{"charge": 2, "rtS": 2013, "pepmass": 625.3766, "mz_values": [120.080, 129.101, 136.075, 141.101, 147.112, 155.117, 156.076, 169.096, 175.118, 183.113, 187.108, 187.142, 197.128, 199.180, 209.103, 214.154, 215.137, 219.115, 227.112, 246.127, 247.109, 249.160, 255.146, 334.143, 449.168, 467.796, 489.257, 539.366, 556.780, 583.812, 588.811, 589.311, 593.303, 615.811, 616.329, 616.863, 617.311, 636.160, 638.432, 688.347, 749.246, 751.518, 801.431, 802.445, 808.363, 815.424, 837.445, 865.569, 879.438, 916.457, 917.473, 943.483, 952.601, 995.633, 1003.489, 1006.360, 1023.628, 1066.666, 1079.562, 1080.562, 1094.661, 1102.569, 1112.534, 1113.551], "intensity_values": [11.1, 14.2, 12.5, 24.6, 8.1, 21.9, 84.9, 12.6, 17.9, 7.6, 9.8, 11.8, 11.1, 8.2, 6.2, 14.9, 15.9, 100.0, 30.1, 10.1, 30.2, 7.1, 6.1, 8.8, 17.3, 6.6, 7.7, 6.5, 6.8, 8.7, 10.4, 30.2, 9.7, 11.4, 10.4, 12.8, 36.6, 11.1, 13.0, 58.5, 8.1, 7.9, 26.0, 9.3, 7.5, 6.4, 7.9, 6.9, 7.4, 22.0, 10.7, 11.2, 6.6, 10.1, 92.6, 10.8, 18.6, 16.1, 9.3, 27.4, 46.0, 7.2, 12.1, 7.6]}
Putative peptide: RVALVVLNSAAH
Assignment confidence: fairly confident
Also possible: none
Monoisotopic mass: 1248.7303 Da
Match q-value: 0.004
From protein: Cullin-associated NEDD8-dissociated protein 1 (cand-1, G5ED41)
Protein positions: 1064-1075
Order not fixed by the main ion series: R1-V5
Explained peaks: 156.076 is y1; 227.112 is y2; 539.366 is b5; 638.432 is b6; 751.518 is b7; 865.569 is b8; 952.601 is b9; 1023.628 is b10; 1094.661 is b11; 209.103 is y2-H2O; 467.796 is b9-H2O 2+; 995.633 is a10; 1066.666 is a11; 616.863 is precursor-NH3 2+

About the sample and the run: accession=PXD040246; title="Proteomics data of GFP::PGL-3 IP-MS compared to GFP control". Sampled organism(s): Caenorhabditis elegans. Sample details: material: embryos; treatment: heat stress (26 °C); extract: GFP-Trap immunoprecipitation. Protein digestion was performed with trypsin. Precursors were fragmented using HCD; instrument: Orbitrap Exploris 480.